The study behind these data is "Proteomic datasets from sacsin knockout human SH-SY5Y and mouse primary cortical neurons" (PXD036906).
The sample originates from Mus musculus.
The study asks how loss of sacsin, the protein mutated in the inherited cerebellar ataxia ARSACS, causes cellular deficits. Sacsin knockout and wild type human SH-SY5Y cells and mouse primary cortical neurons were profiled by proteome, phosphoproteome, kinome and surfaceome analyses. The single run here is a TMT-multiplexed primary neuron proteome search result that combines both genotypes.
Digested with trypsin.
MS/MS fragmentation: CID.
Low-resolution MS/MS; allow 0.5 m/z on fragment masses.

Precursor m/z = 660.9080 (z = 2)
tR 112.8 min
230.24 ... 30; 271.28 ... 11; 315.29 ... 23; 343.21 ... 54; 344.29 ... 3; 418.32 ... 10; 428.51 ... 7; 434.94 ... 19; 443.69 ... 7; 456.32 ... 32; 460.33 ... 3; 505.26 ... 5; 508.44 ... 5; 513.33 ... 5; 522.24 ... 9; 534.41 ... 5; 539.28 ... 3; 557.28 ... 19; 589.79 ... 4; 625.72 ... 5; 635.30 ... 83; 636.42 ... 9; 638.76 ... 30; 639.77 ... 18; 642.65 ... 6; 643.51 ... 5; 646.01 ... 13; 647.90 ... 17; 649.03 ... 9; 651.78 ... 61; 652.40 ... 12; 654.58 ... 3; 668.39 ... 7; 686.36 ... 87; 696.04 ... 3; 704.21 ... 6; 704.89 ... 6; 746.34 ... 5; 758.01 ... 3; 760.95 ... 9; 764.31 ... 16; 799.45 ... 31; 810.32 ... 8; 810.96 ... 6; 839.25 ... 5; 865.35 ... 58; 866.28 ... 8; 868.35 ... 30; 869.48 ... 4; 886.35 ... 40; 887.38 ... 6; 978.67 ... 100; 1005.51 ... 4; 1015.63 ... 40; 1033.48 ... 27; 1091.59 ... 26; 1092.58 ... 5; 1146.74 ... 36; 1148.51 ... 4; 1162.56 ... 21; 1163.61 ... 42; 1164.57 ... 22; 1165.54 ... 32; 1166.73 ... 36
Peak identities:
- 522.24: y4
- 635.30: y5
- 764.31: y6
- 865.35: y7
- 978.67: y8
- 343.21: b1
- 456.32: b2
- 557.28: b3
- 686.36: b4
- 799.45: b5
- 886.35: b6
- 1033.48: b7
- 1146.74: b8
- 505.26: y4-NH3
- 746.34: y6-H2O
- 539.28: b3-H2O
- 668.39: b4-H2O
- 868.35: b6-H2O
- 1015.63: b7-H2O
- 315.29: a1
- 1005.51: a7
- 651.78: precursor-H2O 2+
- 636.42: y5 isotope
- 866.28: y7 isotope
- 869.48: b6-H2O isotope
- 887.38: b6 isotope
Sequence: (+229.16)-LLTELSFLR (near certain)
Formula: C59[13C]4H106N13[15N]O16; Error: -0.1 ppm; Explained intensity: 63%; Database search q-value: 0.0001; Taxon: Mus musculus; Observed mass: 1319.801 Da; Stretches of unproven order: none